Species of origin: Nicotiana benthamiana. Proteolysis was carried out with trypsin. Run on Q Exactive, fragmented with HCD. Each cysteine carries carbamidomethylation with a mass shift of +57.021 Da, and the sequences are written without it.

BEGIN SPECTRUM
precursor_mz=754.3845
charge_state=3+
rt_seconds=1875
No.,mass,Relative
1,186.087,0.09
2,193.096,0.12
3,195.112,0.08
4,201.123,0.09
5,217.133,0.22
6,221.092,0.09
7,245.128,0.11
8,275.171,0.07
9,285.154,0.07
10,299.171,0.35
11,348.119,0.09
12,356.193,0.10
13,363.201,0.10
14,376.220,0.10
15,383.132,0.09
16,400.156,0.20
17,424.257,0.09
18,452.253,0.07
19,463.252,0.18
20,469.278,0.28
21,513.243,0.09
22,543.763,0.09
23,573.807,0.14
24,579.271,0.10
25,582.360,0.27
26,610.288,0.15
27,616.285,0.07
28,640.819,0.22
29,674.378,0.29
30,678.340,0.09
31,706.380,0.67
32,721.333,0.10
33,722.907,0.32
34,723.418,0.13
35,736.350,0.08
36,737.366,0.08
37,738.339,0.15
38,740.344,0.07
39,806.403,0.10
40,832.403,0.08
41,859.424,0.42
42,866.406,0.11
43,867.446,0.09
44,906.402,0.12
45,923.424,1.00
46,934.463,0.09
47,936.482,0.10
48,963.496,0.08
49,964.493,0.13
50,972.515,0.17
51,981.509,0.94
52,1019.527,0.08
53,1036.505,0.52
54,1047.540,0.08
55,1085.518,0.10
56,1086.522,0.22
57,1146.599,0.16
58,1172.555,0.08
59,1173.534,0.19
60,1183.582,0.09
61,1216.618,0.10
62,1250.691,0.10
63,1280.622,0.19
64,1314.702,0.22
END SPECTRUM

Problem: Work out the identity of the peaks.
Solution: y2 +QK at 275.171, y3 +T at 376.220, y4 +S at 463.252, y5 +M[+15.9949] at 610.288, y6 +Q at 738.339, y7 +Q at 866.406, y8 +G at 923.424, y9 +L at 1036.505, y10 +F at 1183.582, y11 +P at 1280.622, y11 2+ at 640.819, b3 +IGQ at 299.171, b5 +VA at 469.278, b6 +I at 582.360, b12 at 981.509, y6-NH3 at 721.333, y8-CH4SO at 859.424, y8-NH3 at 906.402, y9-CH4SO at 972.515, b5-NH3 at 452.253, b12-H2O at 963.496, b12-NH3 at 964.493, int. GQ at 186.087, int. PF-CO at 217.133, int. PF at 245.128, int. GQV at 285.154, int. GQVA at 356.193

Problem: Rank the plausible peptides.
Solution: IGQVAIGGGGGNPFLGQQM[+15.9949]STQK, probability 0.99

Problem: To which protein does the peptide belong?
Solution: ATP-dependent zinc metalloprotease FTSH, chloroplastic (FTSH, O82150, Nicotiana tabacum), residues 617 to 639 (not unique: other genes encoding it, 5).

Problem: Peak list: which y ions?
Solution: y2, y3, y4, y5, y6, y7, y8, y9, y10 and y11.

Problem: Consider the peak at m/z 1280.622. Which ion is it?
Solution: The signal at m/z 1280.622 corresponds to y11, namely the last 11 residues (PFLGQQMSTQK), charge 1+.